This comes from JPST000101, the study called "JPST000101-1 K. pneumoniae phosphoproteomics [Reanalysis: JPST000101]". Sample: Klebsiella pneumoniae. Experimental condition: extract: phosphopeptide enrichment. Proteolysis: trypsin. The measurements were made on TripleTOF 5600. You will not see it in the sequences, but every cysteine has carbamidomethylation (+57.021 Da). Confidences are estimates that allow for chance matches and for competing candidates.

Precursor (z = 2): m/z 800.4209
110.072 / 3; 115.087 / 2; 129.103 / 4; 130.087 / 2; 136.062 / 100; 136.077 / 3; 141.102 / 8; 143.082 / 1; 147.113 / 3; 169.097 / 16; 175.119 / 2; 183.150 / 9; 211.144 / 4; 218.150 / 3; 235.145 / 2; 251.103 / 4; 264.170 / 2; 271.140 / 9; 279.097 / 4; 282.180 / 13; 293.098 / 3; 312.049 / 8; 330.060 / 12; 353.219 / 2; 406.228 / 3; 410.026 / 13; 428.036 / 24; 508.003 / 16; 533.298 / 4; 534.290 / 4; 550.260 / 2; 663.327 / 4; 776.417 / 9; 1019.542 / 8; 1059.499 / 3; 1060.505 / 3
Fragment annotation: 147.113 [y1]; 218.150 [y2]; 406.228 [y4]; 534.290 [y5]; 663.327 [y6]; 776.417 [y7]; 1019.542 [y10]; 169.097 [b2]; 282.180 [b3]; 353.219 [b4]; 129.103 [y1-H2O]; 130.087 [y1-NH3]; 264.170 [b3-H2O]; 141.102 [a2]
Ranked matches:
#1 APLANNGSVLEQSTAK: 99%
PTMs: none | Molecular formula: C67H114N20O25 | Monoisotopic mass: 1598.8264 Da | Mass error: +0.5 ppm | Backbone bonds with an ion: 10 of 15 | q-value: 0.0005 | Precursor neutral mass: 1598.827 Da